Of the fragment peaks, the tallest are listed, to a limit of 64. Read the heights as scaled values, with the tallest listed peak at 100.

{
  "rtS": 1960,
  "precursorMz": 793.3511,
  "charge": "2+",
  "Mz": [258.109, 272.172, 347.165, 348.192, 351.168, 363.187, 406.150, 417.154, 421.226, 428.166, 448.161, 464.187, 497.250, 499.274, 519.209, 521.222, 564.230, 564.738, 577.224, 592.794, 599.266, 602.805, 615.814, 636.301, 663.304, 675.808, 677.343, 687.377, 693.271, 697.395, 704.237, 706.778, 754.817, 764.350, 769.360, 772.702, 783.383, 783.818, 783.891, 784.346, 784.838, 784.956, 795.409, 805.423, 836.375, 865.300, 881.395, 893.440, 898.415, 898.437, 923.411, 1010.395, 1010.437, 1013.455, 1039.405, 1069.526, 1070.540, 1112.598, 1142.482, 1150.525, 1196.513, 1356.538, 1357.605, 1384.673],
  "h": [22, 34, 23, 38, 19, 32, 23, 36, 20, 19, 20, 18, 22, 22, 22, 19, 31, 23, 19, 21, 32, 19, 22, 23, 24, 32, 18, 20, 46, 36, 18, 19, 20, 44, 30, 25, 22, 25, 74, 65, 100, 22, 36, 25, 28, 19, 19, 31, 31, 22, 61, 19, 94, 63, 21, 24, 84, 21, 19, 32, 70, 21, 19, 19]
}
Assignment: KTC[+57.0215]WSSEC[+57.0215]LAGMR
Confidence: 99%
Monoisotopic mass: 1584.6847 Da; Backbone bonds with an ion: 7 of 12; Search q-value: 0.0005; Neutral mass: 1584.688 Da; Residues the ladder does not order: K1-T2, E7-C8, L9-A10, G11-R13
Annotation: y3 (363.187), b5 (663.304), prec-18(2+) (784.346), prec-17(2+) (784.838), y7 (836.375), y8 (923.411), y9 (1010.437), b8 (1039.405), y10 (1196.513), y11 (1356.538)

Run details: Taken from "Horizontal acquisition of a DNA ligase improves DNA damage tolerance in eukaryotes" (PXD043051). Taxon: Adineta vaga. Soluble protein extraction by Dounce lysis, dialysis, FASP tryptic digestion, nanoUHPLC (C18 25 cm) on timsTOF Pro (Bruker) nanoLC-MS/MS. Conditions of this sample: material: whole animal soluble protein extract. The sample was digested using trypsin. Measurements were performed with timsTOF Pro as the instrument.